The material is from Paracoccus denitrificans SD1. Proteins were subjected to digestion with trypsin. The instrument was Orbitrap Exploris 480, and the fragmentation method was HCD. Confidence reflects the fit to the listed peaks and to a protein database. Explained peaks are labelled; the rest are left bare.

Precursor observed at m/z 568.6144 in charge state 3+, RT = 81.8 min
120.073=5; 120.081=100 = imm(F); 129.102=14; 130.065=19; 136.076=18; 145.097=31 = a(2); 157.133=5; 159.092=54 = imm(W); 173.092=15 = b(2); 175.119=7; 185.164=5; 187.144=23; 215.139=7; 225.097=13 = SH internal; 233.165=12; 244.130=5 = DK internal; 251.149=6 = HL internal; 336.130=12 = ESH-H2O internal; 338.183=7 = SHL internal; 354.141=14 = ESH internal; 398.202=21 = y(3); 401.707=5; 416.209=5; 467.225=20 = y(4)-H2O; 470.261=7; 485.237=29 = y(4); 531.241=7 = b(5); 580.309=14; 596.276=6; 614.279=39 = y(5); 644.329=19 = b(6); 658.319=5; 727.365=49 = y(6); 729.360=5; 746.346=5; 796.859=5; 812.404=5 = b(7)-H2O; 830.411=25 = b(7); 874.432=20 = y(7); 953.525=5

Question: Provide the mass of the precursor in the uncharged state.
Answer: Take the m/z, subtract 1.00728, multiply what remains by 3, and you get 1702.821 Da.

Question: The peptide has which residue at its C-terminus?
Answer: E, that is, glutamate.

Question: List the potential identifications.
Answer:
#1 TADKDLWFLESHLE: near certain

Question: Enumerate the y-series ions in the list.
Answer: y3, y4, y5, y6 and y7.

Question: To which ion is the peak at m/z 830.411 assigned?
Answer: That peak, m/z 830.411, is b(7): the first 7 residues (TADKDLW), charge 1+.

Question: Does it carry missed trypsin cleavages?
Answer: 1, on the C-terminal side of K4.

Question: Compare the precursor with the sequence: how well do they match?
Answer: By calculation the m/z is 568.6140, which means an error of +0.7 ppm.